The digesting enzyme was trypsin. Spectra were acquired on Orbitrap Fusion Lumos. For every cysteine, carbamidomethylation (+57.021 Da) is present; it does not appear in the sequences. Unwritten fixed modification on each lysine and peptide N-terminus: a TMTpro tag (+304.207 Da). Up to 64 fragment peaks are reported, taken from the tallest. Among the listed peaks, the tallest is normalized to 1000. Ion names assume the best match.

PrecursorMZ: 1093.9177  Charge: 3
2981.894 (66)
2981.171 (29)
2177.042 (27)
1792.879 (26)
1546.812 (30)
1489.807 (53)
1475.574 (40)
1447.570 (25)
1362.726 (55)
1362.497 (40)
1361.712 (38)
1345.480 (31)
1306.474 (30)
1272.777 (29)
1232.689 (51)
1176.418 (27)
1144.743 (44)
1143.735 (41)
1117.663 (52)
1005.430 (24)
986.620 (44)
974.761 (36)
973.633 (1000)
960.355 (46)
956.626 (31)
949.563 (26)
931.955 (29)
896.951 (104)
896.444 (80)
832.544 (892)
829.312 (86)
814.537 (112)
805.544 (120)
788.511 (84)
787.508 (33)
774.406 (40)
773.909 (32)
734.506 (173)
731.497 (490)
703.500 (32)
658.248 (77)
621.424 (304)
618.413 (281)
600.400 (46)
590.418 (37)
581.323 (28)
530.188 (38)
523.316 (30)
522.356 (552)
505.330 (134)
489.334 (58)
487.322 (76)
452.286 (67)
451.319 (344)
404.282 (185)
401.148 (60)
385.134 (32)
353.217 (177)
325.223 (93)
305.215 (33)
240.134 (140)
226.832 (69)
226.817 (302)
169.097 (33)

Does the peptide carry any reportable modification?
No.

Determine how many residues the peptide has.
26 residues in total.

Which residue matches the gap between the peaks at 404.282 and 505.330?
With a residue mass of 101.048, threonine (T) matches the gap of 101.048.

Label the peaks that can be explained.
451.319: y1
522.356: y2
621.424: y3
734.506: y4
805.544: y5
973.633: y7
487.322: y7++
1143.735: y9
1272.777: y10
404.282: b1
505.330: b2
618.413: b3
731.497: b4
832.544: b5
986.620: b7
1117.663: b8
1232.689: b9
1546.812: b12
788.511: y5-NH3
600.400: b3-H2O
814.537: b5-H2O
590.418: a3
703.500: a4
169.097: internal-PA
240.134: internal-PAA
353.217: internal-IPAA
401.148: internal-PGMD
452.286: internal-PAALV
530.188: internal-PGMDE
658.248: internal-PGMDEQ
305.215: whole tag
1144.743: y9 13C

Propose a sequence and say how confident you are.
VTILTPGMDEQGNMSEEGIPAALVAK
Estimated probability: 0.99

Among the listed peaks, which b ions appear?
b1, b2, b3, b4, b5, b7, b8, b9 and b12.

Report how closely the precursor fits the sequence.
Theoretical m/z 1093.9202; mass error -2.3 ppm.

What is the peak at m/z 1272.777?
Peak at m/z 1272.777, assigned y10: the last 10 residues (EGIPAALVAK), charge 1+.

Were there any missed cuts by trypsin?
Zero missed sites.